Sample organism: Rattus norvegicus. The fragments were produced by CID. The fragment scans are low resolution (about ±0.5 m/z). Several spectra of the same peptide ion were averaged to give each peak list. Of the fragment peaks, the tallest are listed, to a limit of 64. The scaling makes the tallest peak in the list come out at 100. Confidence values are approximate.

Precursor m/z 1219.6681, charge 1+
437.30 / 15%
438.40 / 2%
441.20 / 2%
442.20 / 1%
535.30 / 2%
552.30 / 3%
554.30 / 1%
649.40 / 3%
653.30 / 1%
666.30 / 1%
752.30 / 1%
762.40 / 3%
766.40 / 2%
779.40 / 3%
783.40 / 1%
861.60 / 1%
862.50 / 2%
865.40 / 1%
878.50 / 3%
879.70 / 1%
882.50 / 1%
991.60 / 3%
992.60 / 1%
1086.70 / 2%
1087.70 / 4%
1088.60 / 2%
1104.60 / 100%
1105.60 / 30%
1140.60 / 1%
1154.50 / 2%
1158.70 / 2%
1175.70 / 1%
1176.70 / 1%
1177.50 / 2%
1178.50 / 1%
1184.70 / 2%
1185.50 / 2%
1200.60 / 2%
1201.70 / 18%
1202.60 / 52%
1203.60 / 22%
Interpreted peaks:
y3 437.30
y3 isotope 438.40
y4 552.30
y6 779.40
y7 878.50
y8 991.60
y8 isotope 992.60
y9 1104.60
y9 isotope 1105.60
prec-H2O 1201.70
prec-NH3 1202.60
Putative IDs:
- DLIVLNDVYR (0.99)
PTMs: none
Chemical formula: C55H90N14O17
Share of listed intensity explained: 76%
Backbone bonds with an ion: 6 of 9
Protein: Aminopeptidase N (Anpep, P15684)
Residues the ladder does not order: L5-N6, V8-R10